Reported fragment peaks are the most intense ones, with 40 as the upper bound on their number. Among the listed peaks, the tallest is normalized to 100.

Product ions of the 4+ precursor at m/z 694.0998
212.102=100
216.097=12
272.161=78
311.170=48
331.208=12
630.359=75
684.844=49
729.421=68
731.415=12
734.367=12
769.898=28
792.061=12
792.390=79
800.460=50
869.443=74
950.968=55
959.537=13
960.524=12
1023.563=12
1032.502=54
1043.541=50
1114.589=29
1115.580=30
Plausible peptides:
1. LASQPNVYYAQAYSGHGLNATHLAAR (fairly confident, 90%)
Formula: C123H185N37O37 | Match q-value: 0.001 | Protein match: Oxidoreductase (PP_5273, Q88CA8) | Position in protein: 356-381 | Species: Pseudomonas putida
Assignments: 272.161 b3; 311.170 int(PNV); 734.367 y14²⁺; 769.898 y15²⁺; 792.061 y22³⁺; 869.443 y17²⁺; 950.968 y18²⁺; 1023.563 y10; 1032.502 y19²⁺

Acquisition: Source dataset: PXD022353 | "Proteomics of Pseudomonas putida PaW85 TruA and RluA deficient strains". Taxonomy: Pseudomonas putida KT2440. Cells grown in M9 glucose + casamino acids to mid-log (OD580 ~1.0); whole-cell proteome trypsin digested; label-free LC-MS/MS on Agilent 1200 nanoLC with LTQ Orbitrap XL; MaxQuant/Perseus quantification. Recorded for this sample: strain: PaW85 (KT2440 isogenic); material: whole cells; genotype: wild type; medium: M9 glucose + casamino acids; time: mid-log phase. enzyme=trypsin. What were the spectra measured on? LTQ Orbitrap XL.